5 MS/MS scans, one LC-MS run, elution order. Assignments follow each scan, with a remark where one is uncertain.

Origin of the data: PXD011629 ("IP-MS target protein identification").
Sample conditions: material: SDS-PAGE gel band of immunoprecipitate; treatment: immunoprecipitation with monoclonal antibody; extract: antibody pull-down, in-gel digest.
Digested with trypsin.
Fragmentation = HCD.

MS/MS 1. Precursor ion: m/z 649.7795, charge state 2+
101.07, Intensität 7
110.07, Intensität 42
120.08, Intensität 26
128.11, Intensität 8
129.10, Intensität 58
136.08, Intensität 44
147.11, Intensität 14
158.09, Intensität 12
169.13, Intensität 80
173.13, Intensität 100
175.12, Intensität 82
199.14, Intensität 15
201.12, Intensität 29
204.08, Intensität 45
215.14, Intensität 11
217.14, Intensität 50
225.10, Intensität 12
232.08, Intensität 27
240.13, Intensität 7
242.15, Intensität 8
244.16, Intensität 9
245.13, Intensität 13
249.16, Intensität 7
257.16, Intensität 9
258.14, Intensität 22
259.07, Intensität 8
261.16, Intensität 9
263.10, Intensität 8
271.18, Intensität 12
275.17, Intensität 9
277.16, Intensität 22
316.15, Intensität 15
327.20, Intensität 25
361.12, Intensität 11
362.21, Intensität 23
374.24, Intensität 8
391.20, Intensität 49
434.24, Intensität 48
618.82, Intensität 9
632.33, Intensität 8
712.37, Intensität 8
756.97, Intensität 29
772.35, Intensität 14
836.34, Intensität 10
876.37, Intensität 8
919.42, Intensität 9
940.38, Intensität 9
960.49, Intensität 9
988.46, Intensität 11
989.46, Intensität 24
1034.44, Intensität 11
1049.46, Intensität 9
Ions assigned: no ion series assigned
Peptide call: none found

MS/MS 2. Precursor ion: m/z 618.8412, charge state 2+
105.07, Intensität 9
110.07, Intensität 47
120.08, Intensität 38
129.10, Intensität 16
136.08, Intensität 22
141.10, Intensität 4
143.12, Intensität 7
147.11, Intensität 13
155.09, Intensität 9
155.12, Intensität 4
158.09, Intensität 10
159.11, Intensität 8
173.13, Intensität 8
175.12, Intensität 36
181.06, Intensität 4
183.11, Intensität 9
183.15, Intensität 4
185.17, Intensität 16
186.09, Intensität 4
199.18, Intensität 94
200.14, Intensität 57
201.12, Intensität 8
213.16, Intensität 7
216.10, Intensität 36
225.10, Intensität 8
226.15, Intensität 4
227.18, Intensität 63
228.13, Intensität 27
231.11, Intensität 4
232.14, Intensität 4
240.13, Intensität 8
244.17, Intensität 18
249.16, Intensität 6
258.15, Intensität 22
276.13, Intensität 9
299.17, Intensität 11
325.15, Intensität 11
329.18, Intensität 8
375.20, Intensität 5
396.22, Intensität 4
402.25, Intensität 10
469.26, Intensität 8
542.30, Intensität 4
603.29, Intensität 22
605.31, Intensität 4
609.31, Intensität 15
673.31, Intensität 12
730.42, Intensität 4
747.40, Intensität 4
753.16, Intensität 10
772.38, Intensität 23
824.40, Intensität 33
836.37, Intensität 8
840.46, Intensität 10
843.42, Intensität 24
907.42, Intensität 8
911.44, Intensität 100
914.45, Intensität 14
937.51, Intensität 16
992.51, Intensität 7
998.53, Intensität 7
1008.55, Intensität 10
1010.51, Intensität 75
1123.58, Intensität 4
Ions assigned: no ion series assigned
Peptide call: unidentified

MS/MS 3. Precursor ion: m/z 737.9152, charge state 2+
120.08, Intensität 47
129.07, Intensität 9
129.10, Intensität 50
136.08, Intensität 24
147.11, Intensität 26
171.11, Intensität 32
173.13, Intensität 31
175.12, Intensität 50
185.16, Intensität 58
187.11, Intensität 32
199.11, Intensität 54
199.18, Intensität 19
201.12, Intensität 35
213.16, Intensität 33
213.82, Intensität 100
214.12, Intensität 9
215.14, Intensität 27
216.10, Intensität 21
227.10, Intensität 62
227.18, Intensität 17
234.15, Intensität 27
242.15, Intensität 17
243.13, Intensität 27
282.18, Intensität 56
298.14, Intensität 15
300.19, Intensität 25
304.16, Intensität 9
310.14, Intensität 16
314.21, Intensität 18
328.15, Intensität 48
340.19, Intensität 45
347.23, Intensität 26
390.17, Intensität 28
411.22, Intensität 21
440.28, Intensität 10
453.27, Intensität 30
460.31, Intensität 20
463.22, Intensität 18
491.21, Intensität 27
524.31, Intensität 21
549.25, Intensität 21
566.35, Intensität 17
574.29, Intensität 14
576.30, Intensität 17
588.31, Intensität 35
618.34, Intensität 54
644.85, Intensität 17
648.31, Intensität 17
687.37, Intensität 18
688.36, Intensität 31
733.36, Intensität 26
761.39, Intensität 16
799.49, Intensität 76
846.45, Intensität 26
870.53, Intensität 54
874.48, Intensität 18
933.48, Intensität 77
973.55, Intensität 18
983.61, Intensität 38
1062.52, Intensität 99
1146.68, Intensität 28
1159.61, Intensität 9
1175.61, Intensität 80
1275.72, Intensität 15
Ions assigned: no ion series assigned
Peptide call: no peptide assigned
Part of the spectrum fits: VSILESLDKWER (2+), giving y1 at 175.12, b2 at 187.11, b3 at 300.19, y2 at 304.16, y4 at 618.34, y5 at 733.36, y6 at 846.45, y7 at 933.48, y8 at 1062.52, y9 at 1175.61

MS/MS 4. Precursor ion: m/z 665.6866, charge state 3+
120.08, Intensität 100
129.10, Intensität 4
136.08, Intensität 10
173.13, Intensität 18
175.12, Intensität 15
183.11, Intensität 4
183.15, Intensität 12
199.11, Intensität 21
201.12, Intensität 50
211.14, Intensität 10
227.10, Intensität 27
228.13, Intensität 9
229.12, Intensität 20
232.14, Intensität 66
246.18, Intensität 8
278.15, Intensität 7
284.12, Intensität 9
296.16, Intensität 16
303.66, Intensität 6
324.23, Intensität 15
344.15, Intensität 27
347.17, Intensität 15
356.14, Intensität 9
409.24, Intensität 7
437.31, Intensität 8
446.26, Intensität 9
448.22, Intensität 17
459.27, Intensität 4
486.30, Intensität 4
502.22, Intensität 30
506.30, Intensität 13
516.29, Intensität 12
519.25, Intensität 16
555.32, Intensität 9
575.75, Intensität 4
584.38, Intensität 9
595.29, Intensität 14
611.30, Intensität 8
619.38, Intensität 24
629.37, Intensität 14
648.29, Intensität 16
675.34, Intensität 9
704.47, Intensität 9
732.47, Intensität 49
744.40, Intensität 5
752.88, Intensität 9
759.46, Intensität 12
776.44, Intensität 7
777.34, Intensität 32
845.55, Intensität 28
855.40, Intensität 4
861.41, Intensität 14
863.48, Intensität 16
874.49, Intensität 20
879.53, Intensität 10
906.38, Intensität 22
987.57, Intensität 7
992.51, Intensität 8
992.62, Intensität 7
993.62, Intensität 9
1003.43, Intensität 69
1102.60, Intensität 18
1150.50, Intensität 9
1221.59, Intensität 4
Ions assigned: no ion series assigned
Peptide call: no confident match

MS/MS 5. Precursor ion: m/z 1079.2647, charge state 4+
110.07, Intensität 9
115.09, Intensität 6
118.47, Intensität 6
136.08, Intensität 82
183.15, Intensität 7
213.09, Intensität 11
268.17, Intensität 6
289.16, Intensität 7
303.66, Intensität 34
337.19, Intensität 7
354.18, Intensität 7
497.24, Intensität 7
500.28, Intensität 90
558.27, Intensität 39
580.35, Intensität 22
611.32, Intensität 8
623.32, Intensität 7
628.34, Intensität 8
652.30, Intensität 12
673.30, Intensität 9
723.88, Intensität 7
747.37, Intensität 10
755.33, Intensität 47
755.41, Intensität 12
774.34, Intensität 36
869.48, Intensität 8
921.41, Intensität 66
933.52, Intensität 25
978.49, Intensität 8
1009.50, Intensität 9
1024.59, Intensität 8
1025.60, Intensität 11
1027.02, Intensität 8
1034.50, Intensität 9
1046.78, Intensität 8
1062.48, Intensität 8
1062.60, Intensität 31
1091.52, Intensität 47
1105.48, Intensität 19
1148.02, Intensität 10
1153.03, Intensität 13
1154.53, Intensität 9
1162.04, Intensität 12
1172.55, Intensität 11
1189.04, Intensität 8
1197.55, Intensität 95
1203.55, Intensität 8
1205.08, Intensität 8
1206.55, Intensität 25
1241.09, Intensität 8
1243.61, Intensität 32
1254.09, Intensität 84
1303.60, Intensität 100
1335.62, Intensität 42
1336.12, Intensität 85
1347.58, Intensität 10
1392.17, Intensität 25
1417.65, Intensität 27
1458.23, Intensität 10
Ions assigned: no ion series assigned
Peptide call: not identified